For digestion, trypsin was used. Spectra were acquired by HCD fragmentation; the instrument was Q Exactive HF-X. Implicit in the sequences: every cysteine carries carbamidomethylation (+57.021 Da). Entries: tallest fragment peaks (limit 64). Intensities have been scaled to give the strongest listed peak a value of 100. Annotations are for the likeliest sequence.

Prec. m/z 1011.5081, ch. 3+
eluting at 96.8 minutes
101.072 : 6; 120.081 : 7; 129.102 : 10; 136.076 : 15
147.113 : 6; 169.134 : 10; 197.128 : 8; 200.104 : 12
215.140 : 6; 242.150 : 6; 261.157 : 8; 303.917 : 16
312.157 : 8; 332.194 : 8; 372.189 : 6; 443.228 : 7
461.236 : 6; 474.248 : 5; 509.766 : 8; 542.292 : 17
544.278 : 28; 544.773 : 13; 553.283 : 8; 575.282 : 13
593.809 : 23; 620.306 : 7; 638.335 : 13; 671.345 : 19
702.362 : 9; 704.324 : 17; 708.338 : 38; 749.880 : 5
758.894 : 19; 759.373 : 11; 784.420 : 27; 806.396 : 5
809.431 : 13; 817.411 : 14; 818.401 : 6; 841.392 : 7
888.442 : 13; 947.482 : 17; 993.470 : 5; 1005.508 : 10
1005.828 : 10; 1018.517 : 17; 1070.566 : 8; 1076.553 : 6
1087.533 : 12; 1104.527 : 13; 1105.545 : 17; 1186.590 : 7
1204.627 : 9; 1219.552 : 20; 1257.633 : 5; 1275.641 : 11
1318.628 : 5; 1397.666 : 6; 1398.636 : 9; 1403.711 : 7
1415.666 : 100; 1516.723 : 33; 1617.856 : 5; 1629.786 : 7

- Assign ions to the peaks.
  147.11 y1, 261.16 y2, 332.19 y3, 461.24 y4, 575.28 y5, 704.32 y6, 817.41 y7, 888.44 y8, 1104.53 y10, 1219.55 y11, 1318.63 y12, 1415.67 y13, 708.34 y13 2+, 1516.72 y14, 1629.79 y15, 372.19 b4, 443.23 b5, 542.29 b6, 671.35 b7, 784.42 b8, 947.48 b9, 474.25 b9 2+, 1018.52 b10, 509.77 b10 2+, 1105.55 b11, 553.28 b11 2+, 1204.63 b12, 1275.64 b13, 638.34 b13 2+, 1403.71 b14, 702.36 b14 2+, 758.89 b15 2+, 1617.86 b16, 809.43 b16 2+, 129.10 y1-H2O, 1397.67 y13-H2O, 1398.64 y13-NH3, 806.40 y15-H2O 2+, 1087.53 b11-H2O, 544.28 b11-H2O 2+, 544.77 b11-NH3 2+, 593.81 b12-H2O 2+, 1257.63 b13-H2O, 101.07 a2, 1005.51 parent-H2O 3+, 1005.83 parent-NH3 3+, 169.13 internal PV-CO, 197.13 internal PV, 200.10 internal AQ, 215.14 internal LT, 242.15 internal QL, 312.16 internal PVD, 136.08 Y immonium

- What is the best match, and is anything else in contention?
  AGDKAVEIYASVAQLTPVDSEALENEANK, probability 0.99

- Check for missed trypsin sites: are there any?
  The enzyme failed to cut after K4, giving a count of 1.

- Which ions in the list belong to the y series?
  y1, y2, y3, y4, y5, y6, y7, y8, y10, y11, y12, y13, y14 and y15.